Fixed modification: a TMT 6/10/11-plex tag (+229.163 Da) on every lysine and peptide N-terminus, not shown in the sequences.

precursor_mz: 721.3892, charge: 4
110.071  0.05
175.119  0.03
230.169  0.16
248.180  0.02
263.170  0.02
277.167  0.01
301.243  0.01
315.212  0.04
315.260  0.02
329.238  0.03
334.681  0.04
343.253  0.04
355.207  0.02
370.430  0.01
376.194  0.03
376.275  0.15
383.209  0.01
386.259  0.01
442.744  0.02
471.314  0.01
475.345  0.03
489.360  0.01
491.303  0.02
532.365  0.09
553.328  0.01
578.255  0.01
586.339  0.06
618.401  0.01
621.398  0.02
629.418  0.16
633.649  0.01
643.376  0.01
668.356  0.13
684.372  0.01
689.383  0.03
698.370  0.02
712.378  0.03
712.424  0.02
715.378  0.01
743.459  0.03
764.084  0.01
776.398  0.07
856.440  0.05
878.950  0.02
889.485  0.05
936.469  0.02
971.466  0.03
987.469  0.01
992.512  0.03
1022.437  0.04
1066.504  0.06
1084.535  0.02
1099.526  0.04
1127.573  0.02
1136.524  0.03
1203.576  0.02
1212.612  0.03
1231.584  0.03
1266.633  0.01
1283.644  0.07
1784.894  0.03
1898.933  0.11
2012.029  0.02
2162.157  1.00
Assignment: VSHDPFAQQRPYENIQNPGVK
Reliability: 99%
Also possible: none in contention
PTMs: only the fixed ones
Molecular formula: C123[13C]8H202N34[15N]2O37
Theoretical neutral mass: 2881.5241 Da
Precursor error: +1.3 ppm
Intensity explained: 36%
Measured neutral mass: 2881.528 Da
Order not shown by the fragments: S2-H3, F6-R10, P11-E13
What each peak is:
110.071  0.05 [immonium H]
175.119  0.03 [unknown]
230.169  0.16 [whole tag]
248.180  0.02 [unknown]
263.170  0.02 [unknown]
277.167  0.01 [b3²⁺]
301.243  0.01 [a1]
315.212  0.04 [y4²⁺]
315.260  0.02 [unknown]
329.238  0.03 [b1]
334.681  0.04 [b4²⁺]
343.253  0.04 [unknown]
355.207  0.02 [unknown]
370.430  0.01 [unknown]
376.194  0.03 [unknown]
376.275  0.15 [y1]
383.209  0.01 [b5²⁺]
386.259  0.01 [unknown]
442.744  0.02 [unknown]
471.314  0.01 [unknown]
475.345  0.03 [y2]
489.360  0.01 [unknown]
491.303  0.02 [unknown]
532.365  0.09 [y3]
553.328  0.01 [b3]
578.255  0.01 [unknown]
586.339  0.06 [unknown]
618.401  0.01 [unknown]
621.398  0.02 [unknown]
629.418  0.16 [y4]
633.649  0.01 [b14³⁺]
643.376  0.01 [unknown]
668.356  0.13 [b4]
684.372  0.01 [unknown]
689.383  0.03 [unknown]
698.370  0.02 [b10²⁺]
712.378  0.03 [unknown]
712.424  0.02 [unknown]
715.378  0.01 [unknown]
743.459  0.03 [y5]
764.084  0.01 [unknown]
776.398  0.07 [unknown]
856.440  0.05 [unknown]
878.950  0.02 [unknown]
889.485  0.05 [unknown]
936.469  0.02 [unknown]
971.466  0.03 [unknown]
987.469  0.01 [unknown]
992.512  0.03 [unknown]
1022.437  0.04 [unknown]
1066.504  0.06 [unknown]
1084.535  0.02 [unknown]
1099.526  0.04 [unknown]
1127.573  0.02 [b17²⁺]
1136.524  0.03 [unknown]
1203.576  0.02 [unknown]
1212.612  0.03 [unknown]
1231.584  0.03 [unknown]
1266.633  0.01 [unknown]
1283.644  0.07 [unknown]
1784.894  0.03 [b13]
1898.933  0.11 [b14]
2012.029  0.02 [b15]
2162.157  1.00 [unknown]

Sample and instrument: The sample was taken from Canis lupus familiaris. Recorded for this sample: strain: MDCK-II. Protease used: trypsin. Measurements were performed with Orbitrap Fusion Lumos as the instrument.